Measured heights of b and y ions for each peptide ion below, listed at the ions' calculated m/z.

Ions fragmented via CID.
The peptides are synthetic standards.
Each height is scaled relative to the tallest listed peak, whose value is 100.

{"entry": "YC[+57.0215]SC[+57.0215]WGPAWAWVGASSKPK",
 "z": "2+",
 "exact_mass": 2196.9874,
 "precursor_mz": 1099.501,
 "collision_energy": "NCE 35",
 "peaks": [[324.101, 2, "b2+"], [372.261, 3, "y3+"], [411.133, 2, "b3+"], [459.293, 4, "y4+"], [480.269, 1, "y9++"], [546.325, 12, "y5+"], [571.164, 4, "b4+"], [608.827, 2, "y11++"], [617.362, 6, "y6+"], [644.346, 1, "y12++"], [674.383, 55, "y7+"], [692.872, 4, "y13++"], [721.383, 3, "y14++"], [757.243, 5, "b5+"], [773.452, 34, "y8+"], [814.265, 12, "b6+"], [814.423, 12, "y15++"], [894.438, 8, "y16++"], [911.317, 2, "b7+"], [937.954, 47, "y17++"], [959.531, 66, "y9+"], [982.355, 11, "b8+"], [1017.969, 8, "y18++"], [1026.448, 6, "b18++"], [1030.568, 78, "y10+"], [1168.434, 16, "b9+"], [1216.647, 44, "y11+"], [1239.471, 19, "b10+"], [1287.684, 6, "y12+"], [1384.737, 86, "y13+"], [1425.550, 11, "b11+"], [1441.759, 100, "y14+"], [1524.619, 20, "b12+"], [1581.640, 4, "b13+"], [1627.838, 24, "y15+"], [1652.677, 7, "b14+"], [1739.709, 3, "b15+"], [1787.869, 3, "y16+"], [1826.741, 1, "b16+"], [1874.901, 7, "y17+"], [1954.836, 7, "b17+"]]}

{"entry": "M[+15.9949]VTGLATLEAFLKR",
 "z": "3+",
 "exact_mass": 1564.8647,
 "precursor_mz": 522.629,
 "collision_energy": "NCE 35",
 "peaks": [[175.119, 1, "y1+"], [208.653, 1, "y3++"], [247.111, 5, "b2+"], [282.187, 1, "y4++"], [303.214, 1, "y2+"], [317.705, 1, "y5++"], [348.159, 2, "b3+"], [382.227, 1, "y6++"], [405.180, 1, "b4+"], [416.298, 1, "y3+"], [438.769, 2, "y7++"], [489.293, 4, "y8++"], [524.811, 1, "y9++"], [563.366, 1, "y4+"], [581.353, 3, "y10++"], [589.301, 1, "b6+"], [609.864, 11, "y11++"], [634.404, 2, "y5+"], [660.388, 100, "y12++"], [690.349, 1, "b7+"], [696.384, 1, "b13++"], [709.922, 3, "y13++"], [763.446, 2, "y6+"], [803.433, 1, "b8+"], [876.530, 1, "y7+"], [932.476, 1, "b9+"], [977.578, 1, "y8+"], [1003.513, 1, "b10+"], [1048.615, 1, "y9+"], [1150.581, 1, "b11+"], [1218.720, 1, "y11+"], [1263.665, 1, "b12+"]]}

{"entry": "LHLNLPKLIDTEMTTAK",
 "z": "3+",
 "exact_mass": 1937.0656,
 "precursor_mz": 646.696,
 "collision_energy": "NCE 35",
 "peaks": [[218.150, 1, "y2+"], [251.150, 22, "b2+"], [276.147, 1, "y5++"], [296.184, 1, "b5++"], [319.198, 1, "y3+"], [364.234, 9, "b3+"], [391.192, 1, "y7++"], [408.758, 3, "b7++"], [420.245, 2, "y4+"], [465.300, 10, "b8++"], [478.277, 3, "b4+"], [505.247, 1, "y9++"], [521.842, 7, "b9++"], [551.286, 5, "y5+"], [579.356, 12, "b10++"], [591.361, 12, "b5+"], [625.837, 4, "y11++"], [674.363, 8, "y12++"], [680.328, 51, "y6+"], [688.414, 2, "b6+"], [694.401, 2, "b12++"], [730.905, 14, "y13++"], [759.921, 1, "b13++"], [781.376, 12, "y7+"], [787.927, 25, "y14++"], [810.445, 2, "b14++"], [816.509, 3, "b7+"], [844.469, 100, "y15++"], [896.403, 21, "y8+"], [896.487, 21, "b16++"], [912.998, 38, "y16++"], [929.593, 1, "b8+"], [1009.487, 9, "y9+"], [1042.677, 1, "b9+"], [1122.571, 5, "y10+"], [1157.704, 1, "b10+"], [1250.666, 1, "y11+"], [1258.752, 1, "b11+"], [1347.719, 1, "y12+"], [1460.803, 1, "y13+"], [1574.846, 1, "y14+"]]}